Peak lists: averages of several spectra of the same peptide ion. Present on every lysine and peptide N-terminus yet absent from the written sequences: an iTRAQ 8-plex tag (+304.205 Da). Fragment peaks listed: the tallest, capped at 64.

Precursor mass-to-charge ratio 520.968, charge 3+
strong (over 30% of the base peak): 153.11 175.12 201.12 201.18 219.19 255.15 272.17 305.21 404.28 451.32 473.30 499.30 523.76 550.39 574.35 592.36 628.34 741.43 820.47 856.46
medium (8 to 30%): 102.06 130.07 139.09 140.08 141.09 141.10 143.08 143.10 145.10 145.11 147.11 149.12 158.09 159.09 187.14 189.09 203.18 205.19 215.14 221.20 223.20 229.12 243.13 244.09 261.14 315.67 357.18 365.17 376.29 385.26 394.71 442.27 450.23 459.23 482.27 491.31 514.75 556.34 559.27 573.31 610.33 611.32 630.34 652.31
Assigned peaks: {"175.12": "y1", "272.17": "y2", "385.26": "y3", "499.30": "y4", "628.34": "y5", "741.43": "y6", "856.46": "y7", "404.28": "b1", "491.31": "b2", "592.36": "b3", "820.47": "b5", "158.09": "y1-NH3", "255.15": "y2-NH3", "482.27": "y4-NH3", "610.33": "y5-H2O", "611.32": "y5-NH3", "473.30": "b2-H2O", "574.35": "b3-H2O", "376.29": "a1", "187.14": "int TL-CO", "189.09": "int ST", "201.12": "int LD-CO", "215.14": "int TL", "229.12": "int LD", "243.13": "int LE", "244.09": "int EN", "357.18": "int LEN", "102.06": "imm. E", "305.21": "whole tag"}
Call: VSTLDLENLPR (confidence 99%)
Elemental formula: C61[13C]7H117N18[15N]O22
Theoretical neutral mass: 1559.8826 Da
Matched intensity: 59%
Bond coverage: 10 of 10
From protein: Asparagine--tRNA ligase (asnS, P0A8M0)
Organism: Escherichia coli
Stretches of unproven order: none

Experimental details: The sample originates from Escherichia coli. Frag. method: HCD.